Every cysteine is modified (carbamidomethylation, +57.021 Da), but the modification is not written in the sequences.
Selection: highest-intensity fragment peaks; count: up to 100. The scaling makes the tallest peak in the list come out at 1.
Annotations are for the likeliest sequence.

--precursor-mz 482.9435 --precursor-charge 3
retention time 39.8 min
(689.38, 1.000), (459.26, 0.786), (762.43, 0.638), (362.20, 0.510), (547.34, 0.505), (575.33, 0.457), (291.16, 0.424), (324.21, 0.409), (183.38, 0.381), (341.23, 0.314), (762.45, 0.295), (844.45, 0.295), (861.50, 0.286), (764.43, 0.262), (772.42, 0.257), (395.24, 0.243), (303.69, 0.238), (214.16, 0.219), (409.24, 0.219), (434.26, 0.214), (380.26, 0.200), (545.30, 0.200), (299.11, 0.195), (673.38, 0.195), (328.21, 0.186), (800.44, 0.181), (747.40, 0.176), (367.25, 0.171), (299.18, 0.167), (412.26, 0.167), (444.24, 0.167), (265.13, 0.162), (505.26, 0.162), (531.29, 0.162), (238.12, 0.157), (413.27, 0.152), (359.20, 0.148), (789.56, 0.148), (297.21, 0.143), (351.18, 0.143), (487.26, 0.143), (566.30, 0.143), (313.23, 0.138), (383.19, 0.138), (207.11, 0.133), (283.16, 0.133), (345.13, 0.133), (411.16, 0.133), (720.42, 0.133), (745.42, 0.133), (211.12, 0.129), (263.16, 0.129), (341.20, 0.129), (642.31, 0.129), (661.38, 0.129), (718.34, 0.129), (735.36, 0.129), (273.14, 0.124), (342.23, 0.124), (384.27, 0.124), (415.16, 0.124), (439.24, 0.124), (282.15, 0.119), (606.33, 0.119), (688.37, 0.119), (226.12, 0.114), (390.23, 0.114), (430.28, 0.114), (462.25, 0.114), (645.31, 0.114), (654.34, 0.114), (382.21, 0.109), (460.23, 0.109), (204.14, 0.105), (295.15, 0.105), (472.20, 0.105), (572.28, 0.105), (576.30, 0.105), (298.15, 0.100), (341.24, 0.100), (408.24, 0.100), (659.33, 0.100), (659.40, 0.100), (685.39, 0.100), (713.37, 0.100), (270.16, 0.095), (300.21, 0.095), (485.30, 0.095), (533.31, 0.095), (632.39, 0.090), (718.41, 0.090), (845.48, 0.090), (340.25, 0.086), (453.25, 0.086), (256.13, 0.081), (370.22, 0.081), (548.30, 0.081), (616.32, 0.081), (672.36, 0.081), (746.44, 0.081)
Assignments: y2 204.14; internal-PAS-H2O 238.12; internal-PAS 256.13; y3 291.16; internal-ARA 299.18; a3 313.23; b3-NH3 324.21; b3 341.23; y4 362.20; a4 384.27; b4-NH3 395.24; b4 412.26; y5 459.26; internal-ARAY 462.25; b5 575.33; a6 661.38; b6 689.38; b7-H2O 772.42
Proposed sequence: LARAYNTVVPASGK
Probability: 99%
PTMs: none
Matched intensity: 31%
Neutral mass: 1445.809 Da

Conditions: The digesting enzyme was trypsin.